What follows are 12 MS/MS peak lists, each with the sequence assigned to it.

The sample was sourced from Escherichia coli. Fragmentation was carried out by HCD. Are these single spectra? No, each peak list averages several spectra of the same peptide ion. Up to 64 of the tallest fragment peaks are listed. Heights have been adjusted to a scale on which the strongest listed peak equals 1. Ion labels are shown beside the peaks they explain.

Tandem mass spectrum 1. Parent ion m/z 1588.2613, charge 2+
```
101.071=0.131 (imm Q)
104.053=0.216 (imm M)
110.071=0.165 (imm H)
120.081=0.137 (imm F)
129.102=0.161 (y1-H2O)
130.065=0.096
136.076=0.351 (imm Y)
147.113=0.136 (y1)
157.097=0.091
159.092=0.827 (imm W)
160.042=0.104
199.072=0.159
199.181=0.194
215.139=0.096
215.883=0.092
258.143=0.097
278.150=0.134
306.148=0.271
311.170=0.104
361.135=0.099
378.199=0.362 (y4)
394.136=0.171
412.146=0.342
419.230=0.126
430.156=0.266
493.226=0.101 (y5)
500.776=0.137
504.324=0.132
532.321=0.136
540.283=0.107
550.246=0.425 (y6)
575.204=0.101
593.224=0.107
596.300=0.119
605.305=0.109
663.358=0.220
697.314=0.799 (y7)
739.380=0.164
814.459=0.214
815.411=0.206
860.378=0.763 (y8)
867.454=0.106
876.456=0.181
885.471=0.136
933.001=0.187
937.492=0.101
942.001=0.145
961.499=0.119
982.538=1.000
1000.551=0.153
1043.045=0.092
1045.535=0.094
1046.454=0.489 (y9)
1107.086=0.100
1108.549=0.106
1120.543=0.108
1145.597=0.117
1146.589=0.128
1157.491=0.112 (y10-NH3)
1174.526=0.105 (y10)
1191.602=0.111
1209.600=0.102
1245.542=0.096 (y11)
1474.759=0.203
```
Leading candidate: GTATTGDIATVHHLPPTLM[+15.9949]AQWYFGDSGSK
Match probability: 0.90
Runners-up: none close
Theoretical neutral mass: 3174.5080 Da; Matched intensity: 42%

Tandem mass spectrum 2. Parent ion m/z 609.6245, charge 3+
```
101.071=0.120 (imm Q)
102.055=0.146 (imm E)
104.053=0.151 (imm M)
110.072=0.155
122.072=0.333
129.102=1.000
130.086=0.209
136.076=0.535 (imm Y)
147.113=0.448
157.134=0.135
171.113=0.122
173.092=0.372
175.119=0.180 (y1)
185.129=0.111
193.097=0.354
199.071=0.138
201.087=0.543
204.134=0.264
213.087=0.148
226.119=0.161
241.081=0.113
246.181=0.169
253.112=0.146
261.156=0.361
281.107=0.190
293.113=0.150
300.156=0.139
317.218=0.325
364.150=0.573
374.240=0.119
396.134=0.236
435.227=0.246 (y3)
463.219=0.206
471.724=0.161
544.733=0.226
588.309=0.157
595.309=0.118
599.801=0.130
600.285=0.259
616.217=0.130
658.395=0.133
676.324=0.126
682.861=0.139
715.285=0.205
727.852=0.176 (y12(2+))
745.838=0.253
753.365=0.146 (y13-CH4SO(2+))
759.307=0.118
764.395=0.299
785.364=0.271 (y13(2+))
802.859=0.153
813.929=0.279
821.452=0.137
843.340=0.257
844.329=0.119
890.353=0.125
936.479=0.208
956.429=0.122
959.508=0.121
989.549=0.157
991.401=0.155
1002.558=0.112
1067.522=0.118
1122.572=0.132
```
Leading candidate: SGLDSETEKM[+15.9949]VQAYPR
Match probability: 0.90
Runners-up: none close
Theoretical neutral mass: 1825.8516 Da; Matched intensity: 14%; Protein's organism: Escherichia coli

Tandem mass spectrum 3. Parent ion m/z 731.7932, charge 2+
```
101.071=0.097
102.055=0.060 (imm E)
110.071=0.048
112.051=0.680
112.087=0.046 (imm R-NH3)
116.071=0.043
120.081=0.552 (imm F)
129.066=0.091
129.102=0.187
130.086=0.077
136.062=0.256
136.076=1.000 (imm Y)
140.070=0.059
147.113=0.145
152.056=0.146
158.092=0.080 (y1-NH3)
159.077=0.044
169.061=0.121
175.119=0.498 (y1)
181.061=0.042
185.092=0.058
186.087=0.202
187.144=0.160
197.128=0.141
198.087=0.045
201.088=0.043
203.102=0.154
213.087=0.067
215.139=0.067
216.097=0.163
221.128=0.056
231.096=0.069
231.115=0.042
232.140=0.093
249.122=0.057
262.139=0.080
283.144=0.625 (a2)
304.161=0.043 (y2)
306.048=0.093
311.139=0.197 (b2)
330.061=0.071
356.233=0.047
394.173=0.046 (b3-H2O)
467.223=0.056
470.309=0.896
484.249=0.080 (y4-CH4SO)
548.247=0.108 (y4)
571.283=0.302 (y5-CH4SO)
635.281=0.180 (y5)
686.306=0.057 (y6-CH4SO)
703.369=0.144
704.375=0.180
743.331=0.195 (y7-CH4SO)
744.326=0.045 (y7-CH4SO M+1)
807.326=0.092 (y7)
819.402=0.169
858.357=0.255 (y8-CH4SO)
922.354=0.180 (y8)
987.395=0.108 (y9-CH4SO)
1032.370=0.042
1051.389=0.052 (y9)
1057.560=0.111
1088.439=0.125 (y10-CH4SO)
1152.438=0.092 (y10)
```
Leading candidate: YFTEN[+0.9840]GDSPM[+15.9949]ER
Match probability: 0.98
Runners-up: none close
Theoretical neutral mass: 1461.5718 Da; Matched intensity: 48%; Protein's organism: Escherichia coli

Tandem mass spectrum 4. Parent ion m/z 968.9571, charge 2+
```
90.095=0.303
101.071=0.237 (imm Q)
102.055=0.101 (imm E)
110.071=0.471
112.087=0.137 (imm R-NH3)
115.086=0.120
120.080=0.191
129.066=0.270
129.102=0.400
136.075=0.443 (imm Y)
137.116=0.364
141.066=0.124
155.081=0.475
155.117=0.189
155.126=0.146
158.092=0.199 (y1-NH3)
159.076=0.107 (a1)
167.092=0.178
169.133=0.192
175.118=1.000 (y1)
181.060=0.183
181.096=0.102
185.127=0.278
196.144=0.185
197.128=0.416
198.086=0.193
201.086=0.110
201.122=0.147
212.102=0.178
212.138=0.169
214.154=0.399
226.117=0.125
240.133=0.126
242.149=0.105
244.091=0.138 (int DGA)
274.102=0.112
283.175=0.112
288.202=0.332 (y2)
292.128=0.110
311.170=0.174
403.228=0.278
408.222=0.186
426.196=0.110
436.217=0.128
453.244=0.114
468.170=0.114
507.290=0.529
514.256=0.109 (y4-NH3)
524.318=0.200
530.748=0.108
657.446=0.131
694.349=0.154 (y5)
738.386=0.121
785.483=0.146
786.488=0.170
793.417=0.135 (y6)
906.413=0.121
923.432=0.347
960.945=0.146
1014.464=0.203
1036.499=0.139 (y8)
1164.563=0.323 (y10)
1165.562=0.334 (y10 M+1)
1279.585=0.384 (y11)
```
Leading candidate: [+58.0055]-QIAMGVDGANEVYNEIR
Match probability: 0.90
Runners-up: none close
Theoretical neutral mass: 1935.8996 Da; Matched intensity: 30%; Protein's organism: Escherichia coli

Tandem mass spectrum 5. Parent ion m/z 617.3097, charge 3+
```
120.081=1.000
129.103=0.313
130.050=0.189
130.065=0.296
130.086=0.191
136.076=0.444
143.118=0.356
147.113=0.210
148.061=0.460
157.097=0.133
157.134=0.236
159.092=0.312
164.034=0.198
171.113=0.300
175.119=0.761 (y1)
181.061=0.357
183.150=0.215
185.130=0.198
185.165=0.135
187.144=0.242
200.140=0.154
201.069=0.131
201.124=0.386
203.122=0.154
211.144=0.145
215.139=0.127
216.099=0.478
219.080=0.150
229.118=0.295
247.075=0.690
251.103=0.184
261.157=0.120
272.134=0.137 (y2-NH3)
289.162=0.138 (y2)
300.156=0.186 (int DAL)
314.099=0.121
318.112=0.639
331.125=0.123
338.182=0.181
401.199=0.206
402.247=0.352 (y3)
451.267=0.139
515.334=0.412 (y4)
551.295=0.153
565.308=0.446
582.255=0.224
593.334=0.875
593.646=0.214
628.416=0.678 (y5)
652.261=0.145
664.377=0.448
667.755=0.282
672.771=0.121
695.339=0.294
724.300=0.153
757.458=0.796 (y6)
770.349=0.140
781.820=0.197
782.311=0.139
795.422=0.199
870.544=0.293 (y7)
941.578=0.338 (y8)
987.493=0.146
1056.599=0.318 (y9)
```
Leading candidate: M[+15.9949]TGVNQM[+15.9949]DALELLINR
Match probability: 0.99
Runners-up: none close
Theoretical neutral mass: 1848.9074 Da; Matched intensity: 23%

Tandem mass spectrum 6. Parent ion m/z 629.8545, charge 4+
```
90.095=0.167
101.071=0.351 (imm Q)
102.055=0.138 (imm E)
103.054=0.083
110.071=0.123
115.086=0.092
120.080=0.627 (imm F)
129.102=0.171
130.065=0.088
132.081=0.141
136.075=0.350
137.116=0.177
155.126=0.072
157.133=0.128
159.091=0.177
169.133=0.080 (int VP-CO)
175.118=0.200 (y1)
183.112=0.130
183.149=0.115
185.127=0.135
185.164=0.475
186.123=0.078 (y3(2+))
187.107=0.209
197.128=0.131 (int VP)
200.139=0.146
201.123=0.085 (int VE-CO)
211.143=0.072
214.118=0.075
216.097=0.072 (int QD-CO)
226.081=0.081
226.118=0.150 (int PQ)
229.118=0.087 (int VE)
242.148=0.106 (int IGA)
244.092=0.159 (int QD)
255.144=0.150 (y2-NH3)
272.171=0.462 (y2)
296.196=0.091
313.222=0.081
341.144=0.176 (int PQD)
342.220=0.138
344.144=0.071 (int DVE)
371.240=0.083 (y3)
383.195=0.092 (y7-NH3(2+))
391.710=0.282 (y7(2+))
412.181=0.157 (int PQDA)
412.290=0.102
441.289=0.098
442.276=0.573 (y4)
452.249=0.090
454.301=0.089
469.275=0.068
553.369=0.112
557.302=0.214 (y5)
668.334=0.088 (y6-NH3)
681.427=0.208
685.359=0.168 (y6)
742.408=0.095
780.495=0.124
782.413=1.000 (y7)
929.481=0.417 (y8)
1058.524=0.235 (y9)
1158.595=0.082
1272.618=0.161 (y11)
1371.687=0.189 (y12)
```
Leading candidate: ATGK[+8.0142]IVQVIGAVVDVEFPQDAVPR
Match probability: 0.90
Runners-up: none close
Theoretical neutral mass: 2515.3890 Da; Matched intensity: 60%; Protein's organism: Escherichia coli

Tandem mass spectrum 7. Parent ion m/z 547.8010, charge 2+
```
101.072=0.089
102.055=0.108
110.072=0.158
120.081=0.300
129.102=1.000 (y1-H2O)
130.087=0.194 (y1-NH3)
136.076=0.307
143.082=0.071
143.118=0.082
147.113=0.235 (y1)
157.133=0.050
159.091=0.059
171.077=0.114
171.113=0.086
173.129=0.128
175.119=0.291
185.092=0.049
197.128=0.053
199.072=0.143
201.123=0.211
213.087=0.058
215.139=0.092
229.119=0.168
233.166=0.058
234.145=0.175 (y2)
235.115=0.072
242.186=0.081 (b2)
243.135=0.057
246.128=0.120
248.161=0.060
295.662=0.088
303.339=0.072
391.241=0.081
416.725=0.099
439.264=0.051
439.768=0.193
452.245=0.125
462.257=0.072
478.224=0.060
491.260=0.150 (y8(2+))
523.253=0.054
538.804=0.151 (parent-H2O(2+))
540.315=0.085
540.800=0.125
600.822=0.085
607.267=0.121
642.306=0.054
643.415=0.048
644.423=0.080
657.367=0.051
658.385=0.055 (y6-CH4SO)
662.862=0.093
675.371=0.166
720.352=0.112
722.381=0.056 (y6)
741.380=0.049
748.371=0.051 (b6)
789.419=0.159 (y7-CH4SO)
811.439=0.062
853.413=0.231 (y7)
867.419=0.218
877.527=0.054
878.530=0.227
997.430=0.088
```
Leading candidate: LKMM[+15.9949]DLISK
Match probability: 0.90
Runners-up: LKM[+15.9949]MDLISK (0.10)
Theoretical neutral mass: 1093.5875 Da; Matched intensity: 31%; Protein's organism: Escherichia coli

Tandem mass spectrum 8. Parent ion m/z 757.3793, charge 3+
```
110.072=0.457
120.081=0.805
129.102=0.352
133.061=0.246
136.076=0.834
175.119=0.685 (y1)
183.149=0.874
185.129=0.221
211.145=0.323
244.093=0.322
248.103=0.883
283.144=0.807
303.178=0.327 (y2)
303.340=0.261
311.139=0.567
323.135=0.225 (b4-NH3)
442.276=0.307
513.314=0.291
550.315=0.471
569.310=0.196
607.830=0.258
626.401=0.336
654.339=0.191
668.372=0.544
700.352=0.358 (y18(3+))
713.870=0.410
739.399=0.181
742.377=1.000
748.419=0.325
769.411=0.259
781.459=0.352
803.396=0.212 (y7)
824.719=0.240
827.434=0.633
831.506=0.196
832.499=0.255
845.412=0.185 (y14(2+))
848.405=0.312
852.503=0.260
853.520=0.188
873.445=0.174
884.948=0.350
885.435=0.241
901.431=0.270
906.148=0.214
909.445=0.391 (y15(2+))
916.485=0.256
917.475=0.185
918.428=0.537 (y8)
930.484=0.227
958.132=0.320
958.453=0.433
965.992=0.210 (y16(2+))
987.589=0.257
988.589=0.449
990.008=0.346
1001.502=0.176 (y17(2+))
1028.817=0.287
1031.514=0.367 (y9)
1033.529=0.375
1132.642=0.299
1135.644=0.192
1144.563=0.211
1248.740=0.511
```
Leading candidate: NGPAIQDLWMLLN[+0.9840]GDKAEQR
Match probability: 0.99
Runners-up: none close
Theoretical neutral mass: 2269.1161 Da; Matched intensity: 16%

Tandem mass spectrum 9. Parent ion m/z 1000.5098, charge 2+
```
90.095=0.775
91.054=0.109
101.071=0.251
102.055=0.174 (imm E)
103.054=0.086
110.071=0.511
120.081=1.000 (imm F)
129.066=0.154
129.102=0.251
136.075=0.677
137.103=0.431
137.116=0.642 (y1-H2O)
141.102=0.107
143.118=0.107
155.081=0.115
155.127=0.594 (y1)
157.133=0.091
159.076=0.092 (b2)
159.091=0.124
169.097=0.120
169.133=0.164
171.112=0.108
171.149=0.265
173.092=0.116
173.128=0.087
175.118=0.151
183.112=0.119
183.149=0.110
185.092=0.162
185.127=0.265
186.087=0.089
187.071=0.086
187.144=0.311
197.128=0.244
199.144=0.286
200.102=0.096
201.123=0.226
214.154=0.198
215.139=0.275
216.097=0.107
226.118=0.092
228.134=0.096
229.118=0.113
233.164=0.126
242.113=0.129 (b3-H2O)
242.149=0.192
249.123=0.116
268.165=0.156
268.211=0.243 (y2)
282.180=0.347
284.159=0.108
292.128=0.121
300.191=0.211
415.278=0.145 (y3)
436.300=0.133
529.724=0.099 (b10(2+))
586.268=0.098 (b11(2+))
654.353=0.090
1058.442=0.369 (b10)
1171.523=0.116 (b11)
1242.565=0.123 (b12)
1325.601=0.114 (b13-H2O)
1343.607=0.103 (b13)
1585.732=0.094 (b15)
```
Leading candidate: ASTMGDR[+10.0083]EAELATLEFLK[+8.0142]
Match probability: 0.90
Runners-up: none close
Theoretical neutral mass: 1999.0051 Da; Matched intensity: 31%; Protein's organism: Escherichia coli

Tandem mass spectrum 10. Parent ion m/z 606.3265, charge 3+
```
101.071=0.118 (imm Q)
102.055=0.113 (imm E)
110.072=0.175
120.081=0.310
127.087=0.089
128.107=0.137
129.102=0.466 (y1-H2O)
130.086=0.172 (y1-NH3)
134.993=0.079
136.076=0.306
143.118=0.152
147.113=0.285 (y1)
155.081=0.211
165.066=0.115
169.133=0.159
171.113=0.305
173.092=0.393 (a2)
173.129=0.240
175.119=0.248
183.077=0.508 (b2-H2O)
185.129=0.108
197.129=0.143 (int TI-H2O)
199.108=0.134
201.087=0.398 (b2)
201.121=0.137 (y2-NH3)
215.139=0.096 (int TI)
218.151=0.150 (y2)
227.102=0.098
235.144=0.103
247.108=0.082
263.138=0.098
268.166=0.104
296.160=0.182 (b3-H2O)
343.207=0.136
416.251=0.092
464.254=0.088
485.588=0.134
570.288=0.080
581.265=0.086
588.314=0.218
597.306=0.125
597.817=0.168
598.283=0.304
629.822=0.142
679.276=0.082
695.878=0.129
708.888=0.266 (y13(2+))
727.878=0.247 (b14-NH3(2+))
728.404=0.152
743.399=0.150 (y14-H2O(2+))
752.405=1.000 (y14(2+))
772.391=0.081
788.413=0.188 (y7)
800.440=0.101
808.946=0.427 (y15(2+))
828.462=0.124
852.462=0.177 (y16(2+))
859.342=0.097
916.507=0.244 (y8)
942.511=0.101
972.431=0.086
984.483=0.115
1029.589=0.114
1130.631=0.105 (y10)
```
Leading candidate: [+42.0106]-ASLSGTQTIKAELEQAK
Match probability: 0.99
Runners-up: none close
Theoretical neutral mass: 1815.9578 Da; Matched intensity: 50%; Protein's organism: Escherichia coli

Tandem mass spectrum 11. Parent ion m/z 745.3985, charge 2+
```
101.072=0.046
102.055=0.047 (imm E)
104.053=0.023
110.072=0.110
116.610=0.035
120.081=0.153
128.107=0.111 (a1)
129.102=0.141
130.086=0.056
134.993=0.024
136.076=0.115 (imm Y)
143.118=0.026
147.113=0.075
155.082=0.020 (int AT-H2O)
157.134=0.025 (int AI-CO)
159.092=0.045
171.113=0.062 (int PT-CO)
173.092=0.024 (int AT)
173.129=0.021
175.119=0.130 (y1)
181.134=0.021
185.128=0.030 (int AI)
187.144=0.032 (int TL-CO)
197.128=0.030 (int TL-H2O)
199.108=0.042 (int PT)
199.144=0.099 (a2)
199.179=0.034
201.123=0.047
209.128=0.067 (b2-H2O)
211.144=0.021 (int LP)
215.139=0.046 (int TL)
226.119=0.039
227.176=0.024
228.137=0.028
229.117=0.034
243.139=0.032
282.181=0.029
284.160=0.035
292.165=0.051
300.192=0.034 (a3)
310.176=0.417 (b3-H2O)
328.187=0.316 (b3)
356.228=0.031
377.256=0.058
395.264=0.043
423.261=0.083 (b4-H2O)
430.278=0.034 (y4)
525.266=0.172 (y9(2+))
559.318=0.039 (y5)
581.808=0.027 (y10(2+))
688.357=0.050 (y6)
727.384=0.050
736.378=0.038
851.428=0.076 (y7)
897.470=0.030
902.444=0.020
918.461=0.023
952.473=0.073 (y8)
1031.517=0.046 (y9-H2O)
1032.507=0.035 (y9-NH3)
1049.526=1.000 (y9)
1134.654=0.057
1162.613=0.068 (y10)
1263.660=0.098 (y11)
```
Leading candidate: [+42.0106]-LATLPTYEEAIAR
Match probability: 0.99
Runners-up: none close
Theoretical neutral mass: 1488.7824 Da; Matched intensity: 70%; Protein's organism: Escherichia coli

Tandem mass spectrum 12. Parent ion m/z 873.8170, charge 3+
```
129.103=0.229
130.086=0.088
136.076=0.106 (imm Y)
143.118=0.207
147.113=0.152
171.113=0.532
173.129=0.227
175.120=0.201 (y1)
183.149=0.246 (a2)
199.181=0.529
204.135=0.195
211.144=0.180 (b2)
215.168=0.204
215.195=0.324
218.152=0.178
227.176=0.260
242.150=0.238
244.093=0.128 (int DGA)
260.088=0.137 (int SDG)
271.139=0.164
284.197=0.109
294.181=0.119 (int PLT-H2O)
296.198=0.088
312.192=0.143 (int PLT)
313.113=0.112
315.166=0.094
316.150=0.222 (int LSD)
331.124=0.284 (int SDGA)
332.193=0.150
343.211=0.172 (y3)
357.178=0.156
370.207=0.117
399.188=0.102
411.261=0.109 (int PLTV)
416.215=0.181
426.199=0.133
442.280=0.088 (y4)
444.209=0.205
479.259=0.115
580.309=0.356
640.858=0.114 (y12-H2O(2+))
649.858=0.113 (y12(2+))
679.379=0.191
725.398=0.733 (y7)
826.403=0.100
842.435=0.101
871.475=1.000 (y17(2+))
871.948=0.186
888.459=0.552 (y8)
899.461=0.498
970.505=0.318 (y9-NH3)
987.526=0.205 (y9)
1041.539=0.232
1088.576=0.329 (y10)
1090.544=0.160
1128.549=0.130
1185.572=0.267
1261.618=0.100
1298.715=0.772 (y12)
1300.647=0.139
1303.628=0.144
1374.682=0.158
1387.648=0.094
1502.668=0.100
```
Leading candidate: IPALRGNRLSDGAPLTVYPGEVPAR
Match probability: 0.90
Runners-up: none close
Theoretical neutral mass: 2618.4293 Da; Matched intensity: 44%; Protein's organism: Escherichia coli